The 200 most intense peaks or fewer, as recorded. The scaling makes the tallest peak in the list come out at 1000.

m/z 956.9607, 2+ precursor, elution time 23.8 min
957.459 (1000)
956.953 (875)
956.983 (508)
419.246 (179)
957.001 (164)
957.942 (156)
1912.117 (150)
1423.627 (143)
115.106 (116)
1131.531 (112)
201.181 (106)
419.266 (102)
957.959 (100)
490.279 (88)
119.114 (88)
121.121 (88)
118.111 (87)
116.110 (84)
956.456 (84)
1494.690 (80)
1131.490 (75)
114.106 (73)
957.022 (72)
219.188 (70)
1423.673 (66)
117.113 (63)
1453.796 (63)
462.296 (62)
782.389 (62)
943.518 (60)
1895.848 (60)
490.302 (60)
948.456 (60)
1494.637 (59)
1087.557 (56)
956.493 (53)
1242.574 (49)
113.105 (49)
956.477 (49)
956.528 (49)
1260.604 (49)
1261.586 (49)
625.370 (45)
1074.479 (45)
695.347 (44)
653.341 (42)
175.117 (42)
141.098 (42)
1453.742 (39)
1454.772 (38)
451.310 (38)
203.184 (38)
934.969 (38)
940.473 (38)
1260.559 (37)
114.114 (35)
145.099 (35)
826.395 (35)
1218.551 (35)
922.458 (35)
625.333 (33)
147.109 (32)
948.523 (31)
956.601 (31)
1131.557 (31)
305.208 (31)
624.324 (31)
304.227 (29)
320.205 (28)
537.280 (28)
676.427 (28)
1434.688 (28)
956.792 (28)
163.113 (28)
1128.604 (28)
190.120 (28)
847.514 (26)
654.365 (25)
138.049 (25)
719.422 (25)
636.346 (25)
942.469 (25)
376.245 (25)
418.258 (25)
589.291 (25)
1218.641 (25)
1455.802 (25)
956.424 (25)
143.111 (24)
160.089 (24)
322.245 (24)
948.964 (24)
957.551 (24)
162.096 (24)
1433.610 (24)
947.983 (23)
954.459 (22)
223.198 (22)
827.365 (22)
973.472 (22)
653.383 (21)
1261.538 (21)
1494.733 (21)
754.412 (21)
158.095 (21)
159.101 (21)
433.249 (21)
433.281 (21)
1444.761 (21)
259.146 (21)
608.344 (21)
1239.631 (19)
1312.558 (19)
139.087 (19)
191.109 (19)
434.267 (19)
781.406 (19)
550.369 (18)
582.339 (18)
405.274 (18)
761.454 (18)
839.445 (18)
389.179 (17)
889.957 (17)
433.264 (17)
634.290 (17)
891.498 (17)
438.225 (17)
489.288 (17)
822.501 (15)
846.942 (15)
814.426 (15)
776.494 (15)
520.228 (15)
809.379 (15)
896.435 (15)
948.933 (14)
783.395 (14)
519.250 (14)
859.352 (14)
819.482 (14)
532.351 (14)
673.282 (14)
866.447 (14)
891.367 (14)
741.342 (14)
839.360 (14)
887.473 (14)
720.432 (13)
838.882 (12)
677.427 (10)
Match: (itraq8)-NAYEGTFMASGGFTR
Estimated confidence: 99%
Theoretical neutral mass: 1911.9092 Da | Intensity explained: 24% | From protein: NADH:flavin oxidoreductase/NADH oxidase N-terminal domain-containing protein (Ahy_Scaffold9g108598, A0A444WMX5) | Species: Arachis hypogaea | Measured neutral mass: 1911.907 Da | Stretches of unproven order: G5-T6, G11-T14
Annotation: 113.105 (reporter ion), 114.106 (reporter ion), 114.114 (reporter ion), 115.106 (reporter ion), 116.110 (reporter ion), 117.113 (reporter ion), 118.111 (reporter ion), 119.114 (reporter ion), 121.121 (reporter ion), 158.095 (y1-NH3+), 175.117 (y1+), 259.146 (y2-NH3+), 419.266 (b1+), 462.296 (a2+), 490.302 (b2+), 537.280 (y5+), 624.324 (y6+), 625.370 (a3+), 695.347 (y7+), 754.412 (a4+), 782.389 (b4+), 783.395 (b4+ 13C), 809.379 (y8-NH3+), 826.395 (y8+), 922.458 (b6-H2O+), 940.473 (b6+), 948.456 (parent-NH3++), 948.964 (parent-NH3++ 13C), 973.472 (y9+), 1087.557 (b7+), 1131.531 (y11+), 1242.574 (y12-H2O+), 1260.559 (y12+), 1423.627 (y13+), 1494.690 (y14+)

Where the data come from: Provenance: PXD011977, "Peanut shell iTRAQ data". The sample was obtained from Arachis hypogaea. Experimental condition: run type: fraction series; material: shell; extract: high-pH reversed-phase peptide fraction; itraq channels: mixed treatment conditions. enzyme=trypsin. MS used: TripleTOF 5600.